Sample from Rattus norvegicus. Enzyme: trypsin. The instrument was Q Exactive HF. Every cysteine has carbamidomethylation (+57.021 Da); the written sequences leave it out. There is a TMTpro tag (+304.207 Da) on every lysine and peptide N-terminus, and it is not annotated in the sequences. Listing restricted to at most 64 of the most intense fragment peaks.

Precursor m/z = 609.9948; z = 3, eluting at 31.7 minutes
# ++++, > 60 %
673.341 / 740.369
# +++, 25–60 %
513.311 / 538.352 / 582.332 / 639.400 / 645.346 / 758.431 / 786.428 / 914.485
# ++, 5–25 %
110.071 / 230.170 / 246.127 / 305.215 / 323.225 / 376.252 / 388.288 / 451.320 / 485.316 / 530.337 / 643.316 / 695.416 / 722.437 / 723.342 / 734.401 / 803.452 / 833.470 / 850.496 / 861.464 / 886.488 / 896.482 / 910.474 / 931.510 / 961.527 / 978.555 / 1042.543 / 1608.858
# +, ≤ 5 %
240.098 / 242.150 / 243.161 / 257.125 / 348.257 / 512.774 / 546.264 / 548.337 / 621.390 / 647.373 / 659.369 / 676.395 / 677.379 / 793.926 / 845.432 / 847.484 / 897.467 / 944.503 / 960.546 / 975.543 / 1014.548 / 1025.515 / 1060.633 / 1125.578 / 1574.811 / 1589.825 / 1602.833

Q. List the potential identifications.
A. AHCIQQM(+15.99)TSK (secure)

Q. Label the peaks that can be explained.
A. [(451.320, "y1"), (538.352, "y2"), (639.400, "y3"), (376.252, "b1"), (513.311, "b2"), (673.341, "b3"), (786.428, "b4"), (914.485, "b5"), (1042.543, "b6"), (621.390, "y3-H2O"), (722.437, "y4-CH4SO"), (850.496, "y5-CH4SO"), (978.555, "y6-CH4SO"), (1025.515, "b6-NH3"), (512.774, "b6-H2O^2"), (1125.578, "b7-CH4SO"), (348.257, "a1"), (485.316, "a2"), (645.346, "a3"), (758.431, "a4"), (886.488, "a5"), (1014.548, "a6"), (242.150, "int. IQ"), (257.125, "int. QQ"), (110.071, "Imm-H"), (305.215, "intact tag")]

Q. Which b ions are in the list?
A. b1, b2, b3, b4, b5 and b6.

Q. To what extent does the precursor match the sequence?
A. Expected m/z 609.9949; deviation -0.1 ppm.